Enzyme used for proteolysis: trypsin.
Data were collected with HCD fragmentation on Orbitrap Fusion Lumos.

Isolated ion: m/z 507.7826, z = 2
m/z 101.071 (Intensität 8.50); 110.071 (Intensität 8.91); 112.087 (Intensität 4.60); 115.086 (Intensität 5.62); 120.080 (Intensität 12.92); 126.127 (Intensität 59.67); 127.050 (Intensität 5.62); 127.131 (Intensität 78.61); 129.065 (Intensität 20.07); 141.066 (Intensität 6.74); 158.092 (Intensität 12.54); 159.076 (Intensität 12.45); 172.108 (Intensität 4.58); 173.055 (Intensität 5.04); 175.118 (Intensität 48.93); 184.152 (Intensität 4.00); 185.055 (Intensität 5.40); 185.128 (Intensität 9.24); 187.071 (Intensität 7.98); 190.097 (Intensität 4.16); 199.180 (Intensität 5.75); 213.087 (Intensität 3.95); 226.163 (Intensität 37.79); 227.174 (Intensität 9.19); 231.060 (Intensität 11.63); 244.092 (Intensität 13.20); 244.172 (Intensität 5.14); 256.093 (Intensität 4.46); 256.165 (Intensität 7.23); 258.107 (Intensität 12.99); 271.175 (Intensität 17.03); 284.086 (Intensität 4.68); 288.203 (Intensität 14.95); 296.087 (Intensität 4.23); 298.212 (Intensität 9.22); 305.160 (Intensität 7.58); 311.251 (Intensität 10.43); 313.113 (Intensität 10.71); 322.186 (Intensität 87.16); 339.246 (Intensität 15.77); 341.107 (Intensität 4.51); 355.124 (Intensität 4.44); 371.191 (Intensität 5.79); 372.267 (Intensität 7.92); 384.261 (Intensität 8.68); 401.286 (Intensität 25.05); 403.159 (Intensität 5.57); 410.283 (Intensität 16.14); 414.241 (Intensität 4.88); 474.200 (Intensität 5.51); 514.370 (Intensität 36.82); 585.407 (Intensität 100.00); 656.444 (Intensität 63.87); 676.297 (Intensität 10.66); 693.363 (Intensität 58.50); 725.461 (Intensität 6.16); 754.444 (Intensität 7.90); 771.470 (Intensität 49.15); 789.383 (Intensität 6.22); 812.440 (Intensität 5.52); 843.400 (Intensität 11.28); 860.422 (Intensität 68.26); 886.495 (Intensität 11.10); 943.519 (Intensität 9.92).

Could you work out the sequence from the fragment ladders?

The precursor's neutral mass is 1013.551 Da, given m/z 507.7826 and charge 2+.

With water plus a proton (19.018) as the starting point, the y ladder from the C-terminus reads:
y1 175.118: +156.100 = R
y2 288.203: +113.085 = L/I
y3 401.286: +113.083 = L/I
y4 514.370: +113.084 = L/I
y5 585.407: +71.037 = A
y6 656.444: +71.037 = A
y7 771.470: +115.026 = a gap consistent with D
y8 886.495: +115.025 = D
y9 943.519: +57.024 = G
From the last y ion to the intact peptide (MH+): 71.04 = A

b ladder, starting at 1.007 for a proton, read from the N-terminus:
b? 129.065: +128.058 = a mass that would fit Q, or A + G
b? 244.092: +115.027 = D

Sequence with mass gaps: AGD[115.026 Da]AALLLR. Each L may be isoleucine.

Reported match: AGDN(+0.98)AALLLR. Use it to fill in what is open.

115.026: N(+0.98), 115.027 by calculation
Peptide mass: 1013.551 Da (calculated).

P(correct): 99%
Fragment assignments: a2 (101.07); immonium R-NH3 (112.09); b2 (129.07); y1-NH3 (158.09); y1 (175.12); b3 (244.09); internal-AAL (256.17); internal-N(+0.98)AA (258.11); y2-NH3 (271.18); y2 (288.20); internal-ALL (298.21); b4-H2O (341.11); internal-N(+0.98)AAL (371.19); y3-NH3 (384.26); y3 (401.29); y4 (514.37); y5 (585.41); y6 (656.44); y7-NH3 (754.44); y7 (771.47); y8 (886.50); y9 (943.52)